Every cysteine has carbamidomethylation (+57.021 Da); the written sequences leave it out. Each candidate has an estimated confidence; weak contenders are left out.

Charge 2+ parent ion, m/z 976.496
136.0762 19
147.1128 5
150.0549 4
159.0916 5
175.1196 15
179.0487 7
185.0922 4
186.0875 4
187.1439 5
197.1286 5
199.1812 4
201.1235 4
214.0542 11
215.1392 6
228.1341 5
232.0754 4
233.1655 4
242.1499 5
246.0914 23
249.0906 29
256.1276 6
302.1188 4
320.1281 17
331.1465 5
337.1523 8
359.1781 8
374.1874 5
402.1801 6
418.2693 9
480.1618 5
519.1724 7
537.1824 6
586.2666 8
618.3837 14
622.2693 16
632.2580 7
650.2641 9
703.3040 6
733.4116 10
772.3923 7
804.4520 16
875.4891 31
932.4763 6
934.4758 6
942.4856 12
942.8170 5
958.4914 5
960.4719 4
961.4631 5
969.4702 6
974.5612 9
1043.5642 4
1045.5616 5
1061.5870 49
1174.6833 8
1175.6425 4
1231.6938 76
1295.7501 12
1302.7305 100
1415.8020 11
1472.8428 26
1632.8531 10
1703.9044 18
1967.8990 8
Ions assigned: 147.11 [y1 +K]; 418.27 [y4 +SAI]; 618.38 [y6 +SL]; 733.41 [y7 +D]; 804.45 [y8 +A]; 875.49 [y9 +A]; 974.56 [y10 +V]; 1061.59 [y11 +S]; 1174.68 [y12 +L]; 1231.69 [y13 +G]; 1302.73 [y14 +A]; 1415.80 [y15 +I]; 1472.84 [y16 +G]; 1632.85 [y17 +C]; 1703.90 [y18 +A]; 249.09 [b2 +TM[Oxidation]]; 320.13 [b3 +A]; 480.16 [b4 +C]; 537.18 [b5 +G]; 650.26 [b6 +I]; 1043.56 [y11-18]; 185.09 [b2-64]; 256.13 [b3-64]; 302.12 [b3-18]; 519.17 [b5-18]; 586.27 [b6-64]; 632.26 [b6-18]; 703.30 [b7-18]; 622.27 [a6]; 201.12 [LS internal]; 232.08 [AC internal]; 242.15 [GIA internal]; 331.15 [CGI internal]; 402.18 [ACGI internal]
Ranking:
1) TM[Oxidation]ACGIAGLSVAADSLSAIK (0.99)
PTMs: oxidation on M2 | Calculated monoisotopic mass: 1950.9754 Da | Bonds covered: 15 of 19 | Neutral mass: 1950.977 Da | Order not shown by the fragments: T1-M2, S15-L16, S17-I19

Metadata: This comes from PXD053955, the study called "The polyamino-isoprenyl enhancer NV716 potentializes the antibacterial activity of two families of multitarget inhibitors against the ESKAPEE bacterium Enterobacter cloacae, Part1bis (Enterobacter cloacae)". Species: Enterobacter cloacae. Recorded for this sample: strain: ATCC 23355; material: cell lysate; extract: streptavidin enrichment of click-labelled proteins. Proteolysis: trypsin. The mass spectrometer was Q Exactive Plus. Charge deconvolution was applied to those fragments whose charge was readable.